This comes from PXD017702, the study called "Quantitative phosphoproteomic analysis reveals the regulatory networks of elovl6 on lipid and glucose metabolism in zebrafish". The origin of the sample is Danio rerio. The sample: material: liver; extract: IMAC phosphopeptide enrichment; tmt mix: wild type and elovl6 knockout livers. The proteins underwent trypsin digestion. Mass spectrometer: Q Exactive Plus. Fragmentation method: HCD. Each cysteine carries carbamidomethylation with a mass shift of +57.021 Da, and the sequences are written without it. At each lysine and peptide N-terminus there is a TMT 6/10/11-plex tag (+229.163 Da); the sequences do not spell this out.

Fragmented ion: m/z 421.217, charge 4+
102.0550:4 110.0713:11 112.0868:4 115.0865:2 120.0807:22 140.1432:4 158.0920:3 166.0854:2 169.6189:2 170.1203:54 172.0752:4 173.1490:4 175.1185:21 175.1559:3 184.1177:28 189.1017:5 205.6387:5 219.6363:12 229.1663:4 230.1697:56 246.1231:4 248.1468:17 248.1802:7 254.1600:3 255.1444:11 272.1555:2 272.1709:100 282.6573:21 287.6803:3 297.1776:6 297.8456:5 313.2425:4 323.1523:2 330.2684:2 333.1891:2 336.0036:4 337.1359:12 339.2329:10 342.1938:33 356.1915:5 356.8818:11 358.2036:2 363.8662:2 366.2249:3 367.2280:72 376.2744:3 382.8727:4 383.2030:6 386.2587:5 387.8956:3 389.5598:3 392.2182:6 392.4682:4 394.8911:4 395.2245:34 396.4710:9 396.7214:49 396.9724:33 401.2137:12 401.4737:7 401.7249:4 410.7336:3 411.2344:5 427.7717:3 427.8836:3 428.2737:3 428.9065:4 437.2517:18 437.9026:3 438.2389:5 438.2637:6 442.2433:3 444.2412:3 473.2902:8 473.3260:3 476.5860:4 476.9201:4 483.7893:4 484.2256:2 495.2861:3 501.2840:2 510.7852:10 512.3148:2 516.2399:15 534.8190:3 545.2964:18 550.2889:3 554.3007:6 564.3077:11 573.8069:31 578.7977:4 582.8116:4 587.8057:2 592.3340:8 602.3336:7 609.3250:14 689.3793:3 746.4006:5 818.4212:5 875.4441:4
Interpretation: HAGS[Phospho]FKDEPR (confident)
Formula: C65[13C]8H115N18[15N]2O23P
Theoretical neutral mass: 1680.8391 Da
Share of listed intensity explained: 64%
From protein: Rho guanine nucleotide exchange factor 16 isoform X1 (arhgef16, A0A8M2BEQ4)
Location: 175-184
Organism: Danio rerio
Measured neutral mass: 1680.839 Da
Annotated peaks: y1 +R = 175.1185 | y2 +P = 272.1709 | y3 +E = 401.2137 | y4 +D = 516.2399 | y5^2 +K = 437.2517 | y6^2 +F = 510.7852 | b1 +H = 367.2280 | b1^2 = 184.1177 | b2 +A = 438.2637 | b2^2 = 219.6363 | b3 +G = 495.2861 | b3^2 = 248.1468 | b7^3 = 427.8836 | y1-17 = 158.0920 | y2-18 = 254.1600 | y2-17 = 255.1444 | y3-18 = 383.2030 | y7-98^2 = 545.2964 | y8-98^2 = 573.8069 | y9-98^2 = 609.3250 | b4-98 = 564.3077 | b4-98^2 = 282.6573 | b5-98^2 = 356.1915 | b6-98^2 = 534.8190 | b7-98^2 = 592.3340 | a1 = 339.2329 | p-98^4 = 396.7214 | KD internal = 473.2902 | KDE internal = 602.3336 | imm E = 102.0550 | imm H = 110.0713 | imm R-17 = 112.0868 | imm F = 120.0807 | intact tag = 230.1697 | p-98^4 iso1 = 396.9724